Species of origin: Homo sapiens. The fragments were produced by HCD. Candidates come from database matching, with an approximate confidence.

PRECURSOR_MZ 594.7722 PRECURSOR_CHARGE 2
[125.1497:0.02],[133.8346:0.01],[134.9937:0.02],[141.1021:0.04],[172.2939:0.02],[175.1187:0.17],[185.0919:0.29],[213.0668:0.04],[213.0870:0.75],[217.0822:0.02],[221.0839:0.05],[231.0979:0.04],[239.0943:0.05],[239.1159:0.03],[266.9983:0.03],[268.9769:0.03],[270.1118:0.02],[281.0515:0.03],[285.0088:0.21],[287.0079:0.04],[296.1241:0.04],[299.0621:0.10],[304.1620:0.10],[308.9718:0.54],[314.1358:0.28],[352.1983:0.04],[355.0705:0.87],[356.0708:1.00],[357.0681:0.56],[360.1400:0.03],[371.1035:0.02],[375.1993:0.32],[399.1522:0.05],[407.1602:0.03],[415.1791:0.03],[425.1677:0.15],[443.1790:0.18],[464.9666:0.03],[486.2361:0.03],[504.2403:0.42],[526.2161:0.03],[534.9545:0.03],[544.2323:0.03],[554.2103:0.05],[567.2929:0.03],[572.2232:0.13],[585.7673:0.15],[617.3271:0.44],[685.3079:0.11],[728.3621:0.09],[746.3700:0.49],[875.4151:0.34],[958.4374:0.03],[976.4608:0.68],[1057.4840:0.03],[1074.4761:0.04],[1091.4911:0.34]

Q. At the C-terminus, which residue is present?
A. The residue is arginine (R).

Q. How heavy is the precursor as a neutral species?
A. It is 1187.530 Da, since (m/z − 1.00728) × 2 gives that value.

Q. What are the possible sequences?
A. PDTEELEAER
P(correct): 0.99

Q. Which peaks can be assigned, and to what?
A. 175.1187 is y1; 185.0919 is a2; 213.0870 is b2; 217.0822 is internal DT; 231.0979 is internal TE; 296.1241 is b3-H2O; 304.1620 is y2; 314.1358 is b3; 360.1400 is internal TEE; 375.1993 is y3; 425.1677 is b4-H2O; 443.1790 is b4; 486.2361 is y4-H2O; 504.2403 is y4; 554.2103 is b5-H2O; 572.2232 is b5; 585.7673 is parent-H2O²⁺; 617.3271 is y5; 685.3079 is b6; 728.3621 is y6-H2O; 746.3700 is y6; 875.4151 is y7; 976.4608 is y8; 1091.4911 is y9